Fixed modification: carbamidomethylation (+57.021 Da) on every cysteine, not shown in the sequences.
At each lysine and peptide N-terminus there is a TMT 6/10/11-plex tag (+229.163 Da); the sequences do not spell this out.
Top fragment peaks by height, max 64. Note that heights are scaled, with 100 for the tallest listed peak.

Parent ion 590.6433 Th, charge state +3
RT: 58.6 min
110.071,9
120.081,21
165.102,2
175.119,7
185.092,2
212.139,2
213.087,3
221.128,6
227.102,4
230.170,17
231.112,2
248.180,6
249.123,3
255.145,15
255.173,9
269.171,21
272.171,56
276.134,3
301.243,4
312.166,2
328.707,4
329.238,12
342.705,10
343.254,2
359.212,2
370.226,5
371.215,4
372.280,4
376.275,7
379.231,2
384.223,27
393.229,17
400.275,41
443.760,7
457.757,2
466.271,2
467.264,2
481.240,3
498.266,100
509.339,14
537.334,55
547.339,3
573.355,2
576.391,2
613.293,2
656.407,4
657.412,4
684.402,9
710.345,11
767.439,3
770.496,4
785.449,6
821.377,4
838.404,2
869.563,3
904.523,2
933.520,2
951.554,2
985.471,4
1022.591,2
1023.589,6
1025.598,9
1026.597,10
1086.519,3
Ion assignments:
  498.266 y4
  272.171 y2
  537.334 b3
  400.275 b2
  384.223 b5-H2O(2+)
  269.171 b3(2+)
  120.081 immonium F
  230.170 tag ion
  393.229 b5(2+)
  255.145 y2-NH3
  509.339 a3
  329.238 b1
  710.345 y6
  342.705 b4(2+)
  110.071 immonium H
  684.402 b4
  175.119 y1
  785.449 b5
  221.128 int FT-CO
  985.471 y8
  821.377 y7-NH3
  656.407 a4
  301.243 a1
  372.280 a2
  227.102 int PE
  767.439 b5-H2O
  249.123 int FT
  1086.519 y9
  213.087 int PD
  481.240 y4-NH3
  276.134 int FQ
  231.112 int FT-H2O
  185.092 int PD-CO
  838.404 y7
  613.293 y5
  457.757 b6-H2O(2+)
Plausible peptides:
- VAHFTFQPDPEPR	secure, 99%
PTMs: only the fixed ones | Monoisotopic mass: 1768.9100 Da | Bond coverage: 11 of 12 | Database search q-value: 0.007 | Protein match: 2-oxoisovalerate dehydrogenase subunit beta, mitochondrial (BCKDHB, P21953) | Precursor neutral mass: 1768.908 Da | Order taken from the database: P10-E11

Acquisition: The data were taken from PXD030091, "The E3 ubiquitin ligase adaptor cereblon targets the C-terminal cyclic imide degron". The study covers Homo sapiens and Bos taurus. The sample: strain: MM.1S; material: cells. The peptides result from digestion with trypsin. Fragmentation: HCD; instrument: Orbitrap Fusion Lumos.